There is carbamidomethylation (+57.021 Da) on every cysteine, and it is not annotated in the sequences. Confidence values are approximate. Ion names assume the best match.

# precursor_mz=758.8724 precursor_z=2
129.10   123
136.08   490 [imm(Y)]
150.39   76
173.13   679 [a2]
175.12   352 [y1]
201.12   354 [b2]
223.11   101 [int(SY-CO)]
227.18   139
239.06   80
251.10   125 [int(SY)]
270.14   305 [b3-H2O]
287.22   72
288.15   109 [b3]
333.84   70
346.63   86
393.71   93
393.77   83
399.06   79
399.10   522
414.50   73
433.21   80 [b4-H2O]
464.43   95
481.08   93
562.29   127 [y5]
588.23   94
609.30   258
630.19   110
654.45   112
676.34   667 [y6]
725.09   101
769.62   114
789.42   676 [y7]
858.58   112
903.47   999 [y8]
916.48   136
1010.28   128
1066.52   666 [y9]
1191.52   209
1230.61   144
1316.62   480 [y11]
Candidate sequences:
  SLSYYNLNSQTAR (prob. 99%)
Mods: none
Matched intensity: 66%
Cleavages seen: 8 of 12
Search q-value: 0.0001

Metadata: The sample analysed here came from Schistosoma mansoni. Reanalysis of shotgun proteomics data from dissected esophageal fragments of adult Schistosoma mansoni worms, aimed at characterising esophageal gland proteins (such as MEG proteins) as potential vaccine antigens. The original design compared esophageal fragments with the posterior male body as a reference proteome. Experimental condition: material: esophageal fragment of adult worm; time: adult, 45 days after mouse infection. Enzyme: trypsin. Acquisition was done on Q Exactive HF.